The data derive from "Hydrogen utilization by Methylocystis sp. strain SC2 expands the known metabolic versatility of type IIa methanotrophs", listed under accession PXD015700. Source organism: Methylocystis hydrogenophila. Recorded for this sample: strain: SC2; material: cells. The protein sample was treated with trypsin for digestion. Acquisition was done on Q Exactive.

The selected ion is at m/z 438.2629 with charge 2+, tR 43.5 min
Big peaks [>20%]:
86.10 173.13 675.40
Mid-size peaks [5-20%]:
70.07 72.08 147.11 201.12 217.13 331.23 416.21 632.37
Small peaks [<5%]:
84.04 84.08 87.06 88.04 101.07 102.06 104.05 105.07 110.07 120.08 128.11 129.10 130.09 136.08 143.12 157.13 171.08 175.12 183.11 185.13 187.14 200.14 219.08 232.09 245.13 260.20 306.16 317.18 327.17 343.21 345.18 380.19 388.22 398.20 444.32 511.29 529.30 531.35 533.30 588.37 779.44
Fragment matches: {"y1": 147.11, "y2": 260.20, "y3": 331.23, "y4": 444.32, "y5": 531.35, "y6": 588.37, "y7": 675.40, "b2": 201.12, "b4": 345.18, "y1-18": 129.10, "y1-17": 130.09, "b2-18": 183.11, "b4-18": 327.17, "a2": 173.13, "a4": 317.18, "int IA-28": 157.13, "int IA": 185.13, "int SGS": 232.09, "imm K-17": 84.08, "imm L/I": 86.10}
Top hit: SISGSIALK [almost certain]
Modified residues: none
Molecular formula: C38H70N10O13
Calculated mass: 874.5124 Da
Error: -1.3 ppm
Intensity explained: 70%
Bonds covered: 7 of 8
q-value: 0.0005
Neutral mass: 874.511 Da
Order not shown by the fragments: S1-I2